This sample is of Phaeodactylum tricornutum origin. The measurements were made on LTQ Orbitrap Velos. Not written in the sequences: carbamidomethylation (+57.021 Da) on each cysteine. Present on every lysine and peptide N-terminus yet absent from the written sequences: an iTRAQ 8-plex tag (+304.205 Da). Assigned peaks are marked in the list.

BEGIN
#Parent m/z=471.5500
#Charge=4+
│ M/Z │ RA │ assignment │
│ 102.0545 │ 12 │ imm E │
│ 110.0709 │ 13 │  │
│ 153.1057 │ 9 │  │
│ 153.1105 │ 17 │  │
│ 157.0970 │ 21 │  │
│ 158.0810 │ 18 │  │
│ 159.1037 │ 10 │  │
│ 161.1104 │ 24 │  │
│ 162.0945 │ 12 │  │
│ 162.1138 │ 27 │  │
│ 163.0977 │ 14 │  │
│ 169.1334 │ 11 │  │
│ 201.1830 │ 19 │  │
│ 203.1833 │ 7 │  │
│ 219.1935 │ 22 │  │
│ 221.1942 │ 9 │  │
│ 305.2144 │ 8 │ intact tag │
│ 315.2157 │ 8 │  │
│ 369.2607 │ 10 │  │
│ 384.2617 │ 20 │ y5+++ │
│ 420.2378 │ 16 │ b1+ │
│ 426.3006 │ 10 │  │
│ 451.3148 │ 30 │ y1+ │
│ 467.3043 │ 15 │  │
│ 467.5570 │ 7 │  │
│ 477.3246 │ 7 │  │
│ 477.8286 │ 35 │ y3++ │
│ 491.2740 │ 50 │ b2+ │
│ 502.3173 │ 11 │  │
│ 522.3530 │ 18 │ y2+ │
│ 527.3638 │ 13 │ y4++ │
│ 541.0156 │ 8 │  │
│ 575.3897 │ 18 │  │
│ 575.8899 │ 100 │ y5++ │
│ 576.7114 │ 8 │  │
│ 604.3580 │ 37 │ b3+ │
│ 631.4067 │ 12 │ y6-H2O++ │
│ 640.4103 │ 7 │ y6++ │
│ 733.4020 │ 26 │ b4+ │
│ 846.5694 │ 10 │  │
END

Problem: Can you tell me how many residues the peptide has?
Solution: It contains 9 residues.

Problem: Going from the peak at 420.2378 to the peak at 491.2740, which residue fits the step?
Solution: gap=71.0362; residue=alanine (A); residue mass=71.0371

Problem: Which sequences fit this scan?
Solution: {"DALEPVKAK": 0.99}